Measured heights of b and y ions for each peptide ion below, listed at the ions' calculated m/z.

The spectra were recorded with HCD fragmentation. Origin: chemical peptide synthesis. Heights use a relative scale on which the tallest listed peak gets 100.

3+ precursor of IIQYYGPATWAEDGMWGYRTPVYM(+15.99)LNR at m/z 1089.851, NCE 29
175.119 11 y1
227.175 31 b2
355.234 100 b3
518.297 25 b4
681.361 8 b5
693.353 6 y11(2+)
738.382 5 b6
880.424 37 y14(2+)
937.937 5 y15(2+)
1037.977 14 y17(2+)
1131.017 14 y18(2+)
1181.541 13 y19(2+)
1265.586 32 y21(2+)
1294.096 71 y22(2+)
1457.160 12 y24(2+)
1490.196 12 b25(2+)

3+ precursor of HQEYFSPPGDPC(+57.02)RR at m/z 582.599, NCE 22
266.125 27 b2
294.655 100 y4(2+)
395.167 7 b3
477.732 7 y8(2+)
521.248 4 y9(2+)
558.231 4 b4
588.303 11 y4
594.783 10 y10(2+)
676.314 25 y11(2+)
740.836 80 y12(2+)
792.331 8 b6
804.865 58 y13(2+)
1158.485 28 b10

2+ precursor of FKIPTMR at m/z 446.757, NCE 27
175.119 2 y1
252.634 1 y4(2+)
276.171 33 b2
306.159 1 y2
309.176 1 y5(2+)
373.223 6 y6(2+)
389.255 28 b3
407.207 1 y3
504.260 100 y4
617.344 58 y5
745.439 3 y6

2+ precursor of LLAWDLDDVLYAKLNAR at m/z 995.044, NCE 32
175.119 40 y1
227.175 100 b2
298.213 44 b3
360.199 19 y3
473.283 32 y4
484.292 10 b4
599.319 23 b5
601.378 39 y5
672.415 71 y6
695.888 22 y12(2+)
753.402 23 y13(2+)
835.478 86 y7
846.441 43 y14(2+)
881.960 50 y15(2+)
938.502 18 y16(2+)
942.457 11 b8
948.562 100 y8
1047.631 51 y9
1162.658 69 y10
1277.685 93 y11
1390.769 60 y12
1505.796 89 y13
1691.875 34 y14
1762.912 25 y15

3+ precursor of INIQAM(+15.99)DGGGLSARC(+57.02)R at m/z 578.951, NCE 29
175.119 2 y1
228.134 69 b2
335.150 1 y2
341.218 12 b3
438.727 1 y8(2+)
467.238 47 y9(2+)
469.277 2 b4
524.751 19 y10(2+)
540.314 1 b5
562.288 1 y4
598.269 29 y11(2+)
633.788 100 y12(2+)
697.817 88 y13(2+)
754.359 74 y14(2+)
802.376 1 b7
811.380 35 y15(2+)
933.468 4 y9
1048.495 1 y10

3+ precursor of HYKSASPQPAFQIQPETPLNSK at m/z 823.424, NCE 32
147.113 7 y1
234.145 5 y2
301.130 23 b2
348.188 16 y3
394.711 8 y7(2+)
443.237 10 y8(2+)
450.222 15 b8(2+)
498.749 11 b9(2+)
534.267 24 b10(2+)
558.325 78 y5
607.801 20 b11(2+)
659.372 18 y6
671.831 18 b12(2+)
674.326 19 b6
728.373 4 b13(2+)
788.415 14 y7
849.446 5 y15(2+)
885.468 100 y8
899.437 49 b8
996.490 35 b9
1013.526 15 y9
1067.527 7 b10
1126.610 19 y10
1214.595 10 b11
1342.654 9 b12
1401.737 6 y12

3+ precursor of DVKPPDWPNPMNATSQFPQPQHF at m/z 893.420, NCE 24
166.086 2 y1
215.103 4 b2
303.145 15 y2
343.198 7 b3
377.188 20 y6(2+)
431.204 1 y3
450.722 10 y7(2+)
468.235 3 b8(2+)
514.751 2 y8(2+)
525.256 6 b9(2+)
528.257 60 y4
558.267 2 y9(2+)
573.783 7 b10(2+)
608.791 4 y10(2+)
639.303 8 b11(2+)
644.309 1 y11(2+)
652.330 7 b6
656.315 2 y5
696.324 2 b12(2+)
701.331 3 y12(2+)
731.843 14 b13(2+)
753.368 100 y6
782.367 7 b14(2+)
815.378 26 y14(2+)
825.883 4 b15(2+)
838.409 22 b7
872.399 2 y15(2+)
889.912 8 b16(2+)
900.436 38 y7
920.925 13 y16(2+)
963.446 20 b17(2+)
1013.965 2 y17(2+)
1028.495 9 y8
1049.505 31 b9
1076.002 7 b19(2+)
1115.527 23 y9
1168.531 23 y20(2+)
1216.575 14 y10
1232.579 2 y21(2+)
1277.598 4 b11
1287.612 8 y11
1391.641 1 b12
1401.655 8 y12
1462.678 2 b13

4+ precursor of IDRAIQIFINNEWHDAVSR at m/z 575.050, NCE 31
175.119 17 y1
229.118 3 b2
262.151 11 y2
342.675 5 y6(2+)
349.203 32 b6(2+)
385.219 4 b3
405.745 11 b7(2+)
432.257 15 y4
435.714 11 y7(2+)
456.257 11 b4
479.279 5 b8(2+)
496.572 3 y12(3+)
500.236 5 y8(2+)
547.283 45 y5
557.257 28 y9(2+)
569.341 38 b5
584.306 19 b14(3+)
614.279 100 y10(2+)
670.821 86 y11(2+)
684.342 37 y6
690.361 7 y17(3+)
697.399 87 b6
714.386 5 b12(2+)
728.703 12 y18(3+)
744.355 80 y12(2+)
800.897 22 y13(2+)
807.425 11 b13(2+)
810.483 54 b7
870.422 28 y7
957.552 20 b8
999.464 10 y8
1113.507 7 y9
1227.550 6 y10

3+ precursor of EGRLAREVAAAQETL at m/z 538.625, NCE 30
132.102 19 y1
233.150 23 y2
342.201 1 b6(2+)
343.172 1 b3
362.192 1 y3
406.722 1 b7(2+)
456.257 1 b4
491.775 3 b9(2+)
527.294 22 b5
562.812 46 b11(2+)
626.841 69 b12(2+)
691.363 100 b13(2+)
741.887 30 b14(2+)

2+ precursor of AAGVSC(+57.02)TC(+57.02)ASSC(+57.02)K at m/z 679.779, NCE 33
143.081 16 b2
147.113 18 y1
200.103 47 b3
307.143 13 y2
394.175 11 y3
481.208 14 y4
552.245 13 y5
813.323 21 y7
973.354 25 y8
1060.386 100 y9
1216.475 12 y11

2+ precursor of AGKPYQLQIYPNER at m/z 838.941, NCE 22
175.119 10 y1
257.161 30 b3
304.162 5 y2
354.214 5 b4
515.257 65 y4
517.277 9 b5
630.343 4 b11(2+)
645.336 14 b6
678.321 55 y5
710.865 82 y11(2+)
758.420 19 b7
774.912 40 y12(2+)
791.405 24 y6
803.423 7 y13(2+)
886.478 17 b8
919.463 32 y7
999.562 40 b9
1032.547 23 y8
1160.606 9 y9
1162.625 40 b10
1323.669 7 y10
1420.722 100 y11
1502.764 10 b13

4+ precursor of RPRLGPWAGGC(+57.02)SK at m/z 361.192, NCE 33
147.113 35 y1
175.120 32 b4(3+)
197.591 3 y3(2+)
205.635 15 b3(2+)
226.102 3 y4(2+)
234.145 52 y2
254.161 7 b2
254.613 4 y5(2+)
262.177 4 b4(2+)
290.688 85 b5(2+)
339.214 44 b6(2+)
394.175 35 y3
432.254 46 b7(2+)
451.197 27 y4
467.772 7 b8(2+)
508.218 100 y5
579.255 24 y6
677.421 8 b6

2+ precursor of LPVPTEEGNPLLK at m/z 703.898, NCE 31
147.113 30 y1
211.144 89 b2
260.197 18 y2
310.213 33 b3
470.334 11 y4
549.295 79 y10(2+)
598.830 10 y11(2+)
641.398 9 y6
647.356 10 y12(2+)
770.441 7 y7
823.420 24 b8
899.483 11 y8
937.463 13 b9
1000.531 15 y9
1097.584 100 y10
1196.652 11 y11

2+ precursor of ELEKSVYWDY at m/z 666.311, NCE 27
182.081 90 y1
243.134 12 b2
297.108 100 y2
372.177 5 b3
483.187 20 y3
500.271 5 b4
575.774 2 b9(2+)
587.304 8 b5
686.372 21 b6
849.435 43 b7
960.446 12 y7
1035.515 27 b8
1089.489 21 y8
1150.542 43 b9